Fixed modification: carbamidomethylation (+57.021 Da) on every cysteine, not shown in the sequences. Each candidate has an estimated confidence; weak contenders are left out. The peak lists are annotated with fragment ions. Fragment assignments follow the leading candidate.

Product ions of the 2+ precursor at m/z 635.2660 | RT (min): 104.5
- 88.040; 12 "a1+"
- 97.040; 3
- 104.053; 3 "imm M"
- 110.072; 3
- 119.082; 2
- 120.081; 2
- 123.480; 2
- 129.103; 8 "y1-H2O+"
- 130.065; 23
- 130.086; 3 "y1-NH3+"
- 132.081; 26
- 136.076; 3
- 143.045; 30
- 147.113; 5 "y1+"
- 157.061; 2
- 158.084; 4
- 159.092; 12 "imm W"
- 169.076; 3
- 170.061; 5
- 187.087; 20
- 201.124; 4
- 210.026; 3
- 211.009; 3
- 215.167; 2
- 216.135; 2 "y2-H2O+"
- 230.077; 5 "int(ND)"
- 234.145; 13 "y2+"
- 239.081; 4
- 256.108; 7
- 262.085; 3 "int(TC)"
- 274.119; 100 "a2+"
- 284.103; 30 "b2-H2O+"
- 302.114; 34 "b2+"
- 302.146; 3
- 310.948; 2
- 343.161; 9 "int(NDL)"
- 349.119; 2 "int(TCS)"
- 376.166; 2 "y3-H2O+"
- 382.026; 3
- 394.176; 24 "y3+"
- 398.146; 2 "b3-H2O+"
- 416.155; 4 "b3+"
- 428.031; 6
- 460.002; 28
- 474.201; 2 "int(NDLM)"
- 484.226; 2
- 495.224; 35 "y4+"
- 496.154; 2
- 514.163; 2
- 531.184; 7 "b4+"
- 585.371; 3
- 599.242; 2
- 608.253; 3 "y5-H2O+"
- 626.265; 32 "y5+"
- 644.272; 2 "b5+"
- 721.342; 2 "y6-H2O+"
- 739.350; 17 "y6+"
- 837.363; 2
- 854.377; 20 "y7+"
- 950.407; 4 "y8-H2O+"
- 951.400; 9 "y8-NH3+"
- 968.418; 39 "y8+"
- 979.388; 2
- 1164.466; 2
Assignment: DWNDLMTCSK (99%)
Calculated mass: 1268.5166 Da
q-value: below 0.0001
Protein: Small ribosomal subunit protein mS41 (LtaPh_3306500, A0A640KQY2)
Stretches of unproven order: D1-W2

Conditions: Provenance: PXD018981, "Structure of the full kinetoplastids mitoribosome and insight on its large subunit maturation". Organisms in this study: Leishmania tarentolae and Trypanosoma cruzi cruzi. Cleaved with trypsin. The peptides were measured on Q Exactive.